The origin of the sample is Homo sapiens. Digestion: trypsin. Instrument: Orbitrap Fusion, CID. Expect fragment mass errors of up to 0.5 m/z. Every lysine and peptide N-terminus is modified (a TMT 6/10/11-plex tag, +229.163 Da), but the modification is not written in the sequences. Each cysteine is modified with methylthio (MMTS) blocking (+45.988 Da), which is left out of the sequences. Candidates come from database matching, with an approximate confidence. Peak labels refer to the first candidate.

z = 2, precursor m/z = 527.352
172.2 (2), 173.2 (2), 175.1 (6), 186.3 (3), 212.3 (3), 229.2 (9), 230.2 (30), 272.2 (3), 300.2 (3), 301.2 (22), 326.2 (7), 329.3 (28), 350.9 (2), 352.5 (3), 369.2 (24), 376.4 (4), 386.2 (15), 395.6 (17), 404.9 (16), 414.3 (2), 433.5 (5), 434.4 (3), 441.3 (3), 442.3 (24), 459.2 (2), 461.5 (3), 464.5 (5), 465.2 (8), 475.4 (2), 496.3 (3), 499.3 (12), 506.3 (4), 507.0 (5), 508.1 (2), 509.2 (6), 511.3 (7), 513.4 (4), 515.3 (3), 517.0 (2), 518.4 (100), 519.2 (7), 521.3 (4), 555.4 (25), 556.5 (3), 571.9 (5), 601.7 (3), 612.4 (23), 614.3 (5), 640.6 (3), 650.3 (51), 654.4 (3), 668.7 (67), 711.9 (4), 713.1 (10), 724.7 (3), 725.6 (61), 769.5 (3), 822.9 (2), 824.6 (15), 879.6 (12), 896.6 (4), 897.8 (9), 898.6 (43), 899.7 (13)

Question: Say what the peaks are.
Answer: 175.1: y1 | 386.2: y4 | 499.3: y5 | 612.4: y6 | 725.6: y7 | 329.3: b1 | 442.3: b2 | 555.4: b3 | 879.6: b7 | 272.2: y3-NH3 | 369.2: y4-NH3 | 301.2: a1 | 414.3: a2 | 518.4: precursor-H2O 2+ | 556.5: b3 M+1

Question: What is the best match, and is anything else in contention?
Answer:
1. VLILPGGR - 98%

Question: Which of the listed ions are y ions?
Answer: y1, y4, y5, y6 and y7.